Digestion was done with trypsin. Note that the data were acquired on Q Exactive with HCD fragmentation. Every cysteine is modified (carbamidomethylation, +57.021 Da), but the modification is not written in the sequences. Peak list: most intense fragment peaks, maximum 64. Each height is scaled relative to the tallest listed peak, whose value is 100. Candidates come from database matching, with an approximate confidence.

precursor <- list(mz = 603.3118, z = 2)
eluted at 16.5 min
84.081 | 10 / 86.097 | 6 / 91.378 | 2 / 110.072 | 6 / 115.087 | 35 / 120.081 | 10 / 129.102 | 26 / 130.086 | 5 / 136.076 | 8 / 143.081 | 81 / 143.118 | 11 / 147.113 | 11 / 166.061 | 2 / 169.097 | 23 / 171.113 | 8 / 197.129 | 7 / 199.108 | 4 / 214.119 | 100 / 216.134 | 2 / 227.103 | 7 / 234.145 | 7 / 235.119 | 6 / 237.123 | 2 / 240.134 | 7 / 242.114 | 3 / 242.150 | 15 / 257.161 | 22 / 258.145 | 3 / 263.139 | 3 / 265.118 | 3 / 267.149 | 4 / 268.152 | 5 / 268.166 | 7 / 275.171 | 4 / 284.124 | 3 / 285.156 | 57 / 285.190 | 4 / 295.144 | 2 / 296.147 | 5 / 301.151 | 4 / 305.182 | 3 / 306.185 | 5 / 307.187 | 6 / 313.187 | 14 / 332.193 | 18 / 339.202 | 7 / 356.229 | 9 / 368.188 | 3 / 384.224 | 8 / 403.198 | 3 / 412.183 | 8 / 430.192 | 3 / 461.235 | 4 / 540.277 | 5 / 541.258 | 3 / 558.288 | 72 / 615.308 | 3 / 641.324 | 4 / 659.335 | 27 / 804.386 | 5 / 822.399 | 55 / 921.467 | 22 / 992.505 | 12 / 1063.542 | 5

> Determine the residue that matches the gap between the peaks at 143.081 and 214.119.
They sit 71.038 apart, and that matches alanine (A) (residue mass 71.037).

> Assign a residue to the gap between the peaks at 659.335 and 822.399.
Between the peaks lies a gap of 163.064, matching tyrosine (Y), for which the residue mass is 163.063.

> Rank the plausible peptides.
AAAAVYTPEGQK (0.99)

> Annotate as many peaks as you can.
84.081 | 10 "imm K-17" / 86.097 | 6 "?" / 91.378 | 2 "?" / 110.072 | 6 "?" / 115.087 | 35 "a2" / 120.081 | 10 "?" / 129.102 | 26 "y1-18" / 130.086 | 5 "y1-17" / 136.076 | 8 "imm Y" / 143.081 | 81 "b2" / 143.118 | 11 "int AV-28" / 147.113 | 11 "y1" / 166.061 | 2 "?" / 169.097 | 23 "?" / 171.113 | 8 "int AV" / 197.129 | 7 "?" / 199.108 | 4 "int TP" / 214.119 | 100 "b3" / 216.134 | 2 "?" / 227.103 | 7 "int PE" / 234.145 | 7 "?" / 235.119 | 6 "?" / 237.123 | 2 "int YT-28" / 240.134 | 7 "?" / 242.114 | 3 "?" / 242.150 | 15 "int AAV" / 257.161 | 22 "y2-18" / 258.145 | 3 "y2-17" / 263.139 | 3 "int VY" / 265.118 | 3 "int YT" / 267.149 | 4 "?" / 268.152 | 5 "?" / 268.166 | 7 "?" / 275.171 | 4 "y2" / 284.124 | 3 "int PEG" / 285.156 | 57 "b4" / 285.190 | 4 "?" / 295.144 | 2 "?" / 296.147 | 5 "?" / 301.151 | 4 "?" / 305.182 | 3 "?" / 306.185 | 5 "?" / 307.187 | 6 "?" / 313.187 | 14 "int AAAV" / 332.193 | 18 "y3" / 339.202 | 7 "?" / 356.229 | 9 "a5" / 368.188 | 3 "?" / 384.224 | 8 "b5" / 403.198 | 3 "?" / 412.183 | 8 "int PEGQ" / 430.192 | 3 "?" / 461.235 | 4 "y4" / 540.277 | 5 "y5-18" / 541.258 | 3 "y5-17" / 558.288 | 72 "y5" / 615.308 | 3 "?" / 641.324 | 4 "y6-18" / 659.335 | 27 "y6" / 804.386 | 5 "y7-18" / 822.399 | 55 "y7" / 921.467 | 22 "y8" / 992.505 | 12 "y9" / 1063.542 | 5 "y10"

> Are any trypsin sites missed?
It has none.

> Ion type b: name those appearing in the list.
b2, b3, b4 and b5.

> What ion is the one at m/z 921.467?
The m/z 921.467 peak is y8, meaning the last 8 residues (VYTPEGQK), charge 1+.